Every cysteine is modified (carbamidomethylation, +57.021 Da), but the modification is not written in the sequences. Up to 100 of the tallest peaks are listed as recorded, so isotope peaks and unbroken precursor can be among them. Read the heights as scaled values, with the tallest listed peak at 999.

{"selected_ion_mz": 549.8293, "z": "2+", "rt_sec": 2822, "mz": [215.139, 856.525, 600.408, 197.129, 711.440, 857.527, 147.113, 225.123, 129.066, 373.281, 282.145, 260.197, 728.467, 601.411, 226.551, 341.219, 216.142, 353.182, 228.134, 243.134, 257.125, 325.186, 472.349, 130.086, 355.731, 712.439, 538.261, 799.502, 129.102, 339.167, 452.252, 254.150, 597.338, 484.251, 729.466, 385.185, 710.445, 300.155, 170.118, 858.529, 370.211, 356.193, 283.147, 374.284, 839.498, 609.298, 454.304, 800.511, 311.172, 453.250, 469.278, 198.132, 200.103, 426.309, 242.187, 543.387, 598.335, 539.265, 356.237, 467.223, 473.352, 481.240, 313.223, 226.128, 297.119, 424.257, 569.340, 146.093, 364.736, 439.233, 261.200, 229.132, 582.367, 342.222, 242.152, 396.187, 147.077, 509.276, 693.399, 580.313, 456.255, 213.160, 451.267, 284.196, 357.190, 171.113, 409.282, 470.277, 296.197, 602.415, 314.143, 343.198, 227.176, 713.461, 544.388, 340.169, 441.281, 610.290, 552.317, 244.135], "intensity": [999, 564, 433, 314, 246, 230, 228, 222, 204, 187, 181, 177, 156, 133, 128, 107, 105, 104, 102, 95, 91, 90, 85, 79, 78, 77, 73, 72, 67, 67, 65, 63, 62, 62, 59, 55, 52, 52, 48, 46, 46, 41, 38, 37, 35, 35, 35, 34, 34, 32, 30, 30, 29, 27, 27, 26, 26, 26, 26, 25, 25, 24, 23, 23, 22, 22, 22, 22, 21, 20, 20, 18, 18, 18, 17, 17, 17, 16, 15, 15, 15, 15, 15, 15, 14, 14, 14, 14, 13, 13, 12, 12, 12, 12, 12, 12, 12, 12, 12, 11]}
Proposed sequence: EIGAQGAVLLK
Certainty: confident, 99%
Elemental formula: C49H87N13O15 | Calculated monoisotopic mass: 1097.6445 Da | Mass error: -0.4 ppm | Bond coverage: 9 of 10 | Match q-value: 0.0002 | Residues whose order the peaks leave open: E1-I2
Assignments: 215.139 a2+; 856.525 y9+; 600.408 y6+; 711.440 y7-NH3+; 857.527 y9+ M+1; 147.113 y1+; 225.123 b2-H2O+; 129.066 int GA; 373.281 y3+; 282.145 b3-H2O+; 260.197 y2+; 728.467 y7+; 601.411 y6+ M+1; 341.219 int GAVL; 216.142 a2+ M+1; 353.182 b4-H2O+; 228.134 int GAV; 243.134 b2+; 257.125 int GAQ; 472.349 y4+; 130.086 y1-NH3+; 712.439 y7-NH3+ M+1; 538.261 b6-H2O+; 799.502 y8+; 129.102 y1-H2O+; 729.466 y7+ M+1; 300.155 b3+; 858.529 y9+ M+2; 370.211 int IGAQ; 356.193 int QGAV; 283.147 b3-H2O+ M+1; 374.284 y3+ M+1; 839.498 y9-NH3+; 609.298 b7-H2O+; 800.511 y8+ M+1; 200.103 int AQ; 242.187 y2-H2O+; 543.387 y5+; 539.265 b6-H2O+ M+1; 473.352 y4+ M+1; 481.240 b5-H2O+; 226.128 b2-H2O+ M+1; 364.736 y7++; 261.200 y2+ M+1; 342.222 int GAVL M+1; 213.160 int VL; 284.196 int AVL; 171.113 int IG; 602.415 y6+ M+2; 314.143 int GAQG; 227.176 int LL; 544.388 y5+ M+1; 244.135 b2+ M+1

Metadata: Sample species: Fomitopsis pinicola. For digestion, trypsin was used. The instrument in this experiment was Orbitrap Exploris 480.